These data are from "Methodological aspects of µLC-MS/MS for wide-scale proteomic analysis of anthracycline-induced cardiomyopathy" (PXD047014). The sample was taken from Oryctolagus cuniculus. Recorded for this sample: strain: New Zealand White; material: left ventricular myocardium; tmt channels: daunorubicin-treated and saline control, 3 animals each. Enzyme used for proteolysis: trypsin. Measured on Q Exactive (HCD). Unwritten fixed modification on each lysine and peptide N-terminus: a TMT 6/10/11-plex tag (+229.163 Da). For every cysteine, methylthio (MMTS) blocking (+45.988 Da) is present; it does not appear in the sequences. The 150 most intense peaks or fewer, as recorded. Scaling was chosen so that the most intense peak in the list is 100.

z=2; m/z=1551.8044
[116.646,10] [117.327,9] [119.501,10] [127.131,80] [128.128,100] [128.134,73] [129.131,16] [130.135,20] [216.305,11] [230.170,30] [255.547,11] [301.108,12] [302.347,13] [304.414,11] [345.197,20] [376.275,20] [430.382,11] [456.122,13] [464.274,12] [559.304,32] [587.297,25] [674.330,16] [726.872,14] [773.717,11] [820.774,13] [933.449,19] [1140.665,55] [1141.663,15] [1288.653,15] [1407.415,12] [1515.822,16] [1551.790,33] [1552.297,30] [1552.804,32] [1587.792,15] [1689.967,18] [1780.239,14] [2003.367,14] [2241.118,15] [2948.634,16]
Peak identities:
m/z 376.275: y1
m/z 1140.665: y8
m/z 1515.822: y11
m/z 345.197: b1
m/z 587.297: b4
m/z 674.330: b5
m/z 933.449: b8
m/z 1288.653: b11
m/z 1587.792: b14
m/z 559.304: a4
m/z 230.170: whole tag
m/z 127.131: reporter
m/z 128.128: reporter
m/z 128.134: reporter
m/z 129.131: reporter
m/z 130.135: reporter
m/z 1141.663: y8 13C
Top candidate: DGNASGTTLLEALDCILPPTRPTDK [strong, 90%]
Theoretical neutral mass: 3101.6143 Da | Explained intensity: 62% | Bonds covered: 8 of 24 | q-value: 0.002 | Neutral mass: 3101.594 Da | Stretches of unproven order: G2-A4, G6-T8, L9-E11, A12-D14, C15-L17, P18-D24